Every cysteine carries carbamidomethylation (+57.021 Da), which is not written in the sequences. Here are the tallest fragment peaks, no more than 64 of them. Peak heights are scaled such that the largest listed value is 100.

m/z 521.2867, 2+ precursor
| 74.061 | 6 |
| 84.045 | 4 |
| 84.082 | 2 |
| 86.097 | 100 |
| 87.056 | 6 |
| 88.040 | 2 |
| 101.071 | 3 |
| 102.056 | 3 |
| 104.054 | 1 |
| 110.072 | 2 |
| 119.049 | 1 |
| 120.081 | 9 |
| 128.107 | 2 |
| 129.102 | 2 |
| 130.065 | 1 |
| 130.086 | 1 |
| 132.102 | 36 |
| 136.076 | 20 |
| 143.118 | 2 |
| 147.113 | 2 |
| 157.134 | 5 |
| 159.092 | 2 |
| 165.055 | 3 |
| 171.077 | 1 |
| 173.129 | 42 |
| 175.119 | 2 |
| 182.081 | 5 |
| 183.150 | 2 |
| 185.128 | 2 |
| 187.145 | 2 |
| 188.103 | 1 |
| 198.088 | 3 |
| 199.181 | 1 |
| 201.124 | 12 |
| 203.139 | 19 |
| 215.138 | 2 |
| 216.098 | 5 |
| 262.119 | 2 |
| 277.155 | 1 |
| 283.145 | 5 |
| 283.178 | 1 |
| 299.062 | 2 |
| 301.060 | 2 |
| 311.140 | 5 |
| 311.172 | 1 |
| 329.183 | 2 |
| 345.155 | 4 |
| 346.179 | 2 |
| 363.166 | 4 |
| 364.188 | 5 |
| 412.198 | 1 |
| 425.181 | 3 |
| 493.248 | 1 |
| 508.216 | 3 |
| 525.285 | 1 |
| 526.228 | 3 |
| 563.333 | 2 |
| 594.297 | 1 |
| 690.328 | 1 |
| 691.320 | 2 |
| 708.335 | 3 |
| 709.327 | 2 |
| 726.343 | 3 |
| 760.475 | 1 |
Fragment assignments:
132.102  y1
203.139  y2
201.124  b2
364.188  b3
726.343  b6
185.128  y2-H2O
346.179  b3-H2O
493.248  b4-H2O
708.335  b6-H2O
173.129  a2
187.145  TL-CO internal
188.103  NT-CO internal
198.088  NT-H2O internal
215.138  TL internal
216.098  NT internal
262.119  FN internal
277.155  IY internal
283.145  YF-CO internal
311.140  YF internal
311.172  NTL-H2O internal
329.183  NTL internal
345.155  FNT-H2O internal
363.166  FNT internal
425.181  YFN internal
526.228  YFNT internal
74.061  immonium T
86.097  immonium L/I
87.056  immonium N
120.081  immonium F
136.076  immonium Y
ID: SIYFNTLAL (98%)
Formula: C50H76N10O14; Precursor mass error: +4.4 ppm; Intensity explained: 82%; Cleavages seen: 5 of 8; Residues the ladder does not order: S1-I2, F4-T6

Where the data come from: The sample was digested using trypsin. Fragmentation by HCD.